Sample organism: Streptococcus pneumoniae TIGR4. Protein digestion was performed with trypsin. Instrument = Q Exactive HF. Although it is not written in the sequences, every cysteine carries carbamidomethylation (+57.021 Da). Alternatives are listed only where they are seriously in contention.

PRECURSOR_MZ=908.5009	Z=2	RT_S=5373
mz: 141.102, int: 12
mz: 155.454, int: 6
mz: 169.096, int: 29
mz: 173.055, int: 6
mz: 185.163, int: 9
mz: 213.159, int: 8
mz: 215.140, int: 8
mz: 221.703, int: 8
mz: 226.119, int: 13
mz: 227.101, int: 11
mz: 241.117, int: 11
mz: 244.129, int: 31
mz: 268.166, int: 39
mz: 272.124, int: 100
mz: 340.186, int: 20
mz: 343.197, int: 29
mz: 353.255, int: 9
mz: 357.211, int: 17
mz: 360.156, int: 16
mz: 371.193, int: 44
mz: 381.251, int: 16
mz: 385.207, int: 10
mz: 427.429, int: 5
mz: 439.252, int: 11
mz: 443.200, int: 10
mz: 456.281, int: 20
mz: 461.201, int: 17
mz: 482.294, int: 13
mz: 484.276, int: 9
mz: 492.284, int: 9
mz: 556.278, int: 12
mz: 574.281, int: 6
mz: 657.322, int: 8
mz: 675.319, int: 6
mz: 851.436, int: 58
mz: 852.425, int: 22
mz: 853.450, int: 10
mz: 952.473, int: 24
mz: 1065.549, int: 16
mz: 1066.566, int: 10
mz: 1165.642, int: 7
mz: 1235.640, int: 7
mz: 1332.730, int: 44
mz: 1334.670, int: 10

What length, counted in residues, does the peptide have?
Peptide length = 17 residues.

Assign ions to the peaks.
492.284 y4+, 851.436 y7+, 952.473 y8+, 1065.549 y9+, 1332.730 y12+, 173.055 b2+, 272.124 b3+, 371.193 b4+, 484.276 b5+, 244.129 a3+, 343.197 a4+, 456.281 a5+, 141.102 PA-CO internal, 169.096 PA internal, 185.163 VL-CO internal, 213.159 VL internal, 215.140 IT internal, 268.166 PAV internal, 360.156 PFD internal, 381.251 VLPA internal, 461.201 TPFD internal, 482.294 PAVIT internal

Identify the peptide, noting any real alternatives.
1) N(deam)GVVLPAVITPFDTIMK (95%)